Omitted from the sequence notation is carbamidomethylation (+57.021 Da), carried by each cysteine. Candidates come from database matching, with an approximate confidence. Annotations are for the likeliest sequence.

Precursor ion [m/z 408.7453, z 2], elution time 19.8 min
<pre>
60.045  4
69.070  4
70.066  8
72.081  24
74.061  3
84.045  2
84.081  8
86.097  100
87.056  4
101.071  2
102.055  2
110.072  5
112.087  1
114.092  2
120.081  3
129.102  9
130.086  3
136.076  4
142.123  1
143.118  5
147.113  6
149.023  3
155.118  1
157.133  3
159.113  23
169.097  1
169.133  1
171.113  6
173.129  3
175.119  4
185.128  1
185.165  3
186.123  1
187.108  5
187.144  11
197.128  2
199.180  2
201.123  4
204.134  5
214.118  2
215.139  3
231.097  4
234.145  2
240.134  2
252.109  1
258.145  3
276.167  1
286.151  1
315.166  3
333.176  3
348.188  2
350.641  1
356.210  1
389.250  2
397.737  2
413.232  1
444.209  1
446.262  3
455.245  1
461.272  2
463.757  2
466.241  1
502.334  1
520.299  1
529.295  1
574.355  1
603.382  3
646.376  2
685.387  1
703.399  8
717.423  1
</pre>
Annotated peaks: 60.045 -> Imm-S; 84.045 -> Imm-E-H2O; 84.081 -> Imm-K-NH3; 86.097 -> Imm-L/I; 102.055 -> Imm-E; 129.102 -> y1-H2O; 130.086 -> y1-NH3; 143.118 -> a2; 147.113 -> y1; 171.113 -> b2; 173.129 -> internal-SI-CO; 186.123 -> y2-H2O; 187.108 -> y2-NH3; 201.123 -> internal-SI; 204.134 -> y2; 240.134 -> b3-H2O; 258.145 -> b3; 446.262 -> y4; 646.376 -> y6; 685.387 -> y7-H2O; 703.399 -> y7
Possible sequences:
- IGSIEIGK | fairly high
Molecular formula: C36H65N9O12 | Calculated monoisotopic mass: 815.4753 Da | Mass error: +1.0 ppm | Share of listed intensity explained: 53% | Backbone bonds with an ion: 6 of 7 | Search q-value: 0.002 | Protein: Imidazolonepropionase (SAMN05660923_00012, A0A1H2Q017) | Taxon: Tepidimicrobium xylanilyticum | Precursor neutral mass: 815.476 Da | Order not fixed by the main ion series: E5-I6

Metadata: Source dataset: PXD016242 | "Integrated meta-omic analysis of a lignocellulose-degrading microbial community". The proteins had been digested by trypsin. The measurements used Q Exactive as the mass spectrometer and HCD for fragmentation.